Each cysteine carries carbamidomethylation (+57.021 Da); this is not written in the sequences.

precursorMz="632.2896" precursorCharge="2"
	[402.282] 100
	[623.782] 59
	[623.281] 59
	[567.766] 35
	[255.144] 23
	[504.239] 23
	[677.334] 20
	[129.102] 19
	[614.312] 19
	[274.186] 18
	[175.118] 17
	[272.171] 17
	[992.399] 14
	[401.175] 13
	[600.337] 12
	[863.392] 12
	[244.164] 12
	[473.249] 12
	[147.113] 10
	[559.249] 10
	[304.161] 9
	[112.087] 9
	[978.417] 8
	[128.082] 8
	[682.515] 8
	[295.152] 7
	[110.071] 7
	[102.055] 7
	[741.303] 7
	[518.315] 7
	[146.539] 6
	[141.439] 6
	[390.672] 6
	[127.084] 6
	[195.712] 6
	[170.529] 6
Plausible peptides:
  ERDGEGFSNPR - 0.99
Formula: C51H78N18O20
Monoisotopic mass: 1262.5640 Da
Bonds covered: 7 of 10
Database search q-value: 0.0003
Measured neutral mass: 1262.565 Da
Residues whose order the peaks leave open: G4-E5, G6-F7, S8-N9
Peaks accounted for:
102.055 → a1
112.087 → imm. R-NH3
175.118 → y1
255.144 → y2-NH3
272.171 → y2
401.175 → b3
473.249 → y4
559.249 → y10-NH3 2+
567.766 → y10 2+
623.281 → parent-H2O 2+
623.782 → parent-NH3 2+
677.334 → y6
863.392 → y8
978.417 → y9
992.399 → b9

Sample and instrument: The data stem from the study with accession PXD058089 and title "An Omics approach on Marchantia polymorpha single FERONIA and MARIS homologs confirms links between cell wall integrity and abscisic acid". Species sampled: Marchantia polymorpha. Sample conditions: run type: fraction series; material: thallus with rhizoids; pooled conditions: Tak-1, Tak-2, Mpfer-1, Mpmri-1; extract: strong cation exchange fractionation; fraction: SCX fraction 8. The sample was digested using trypsin. Setup: Q Exactive Plus, HCD.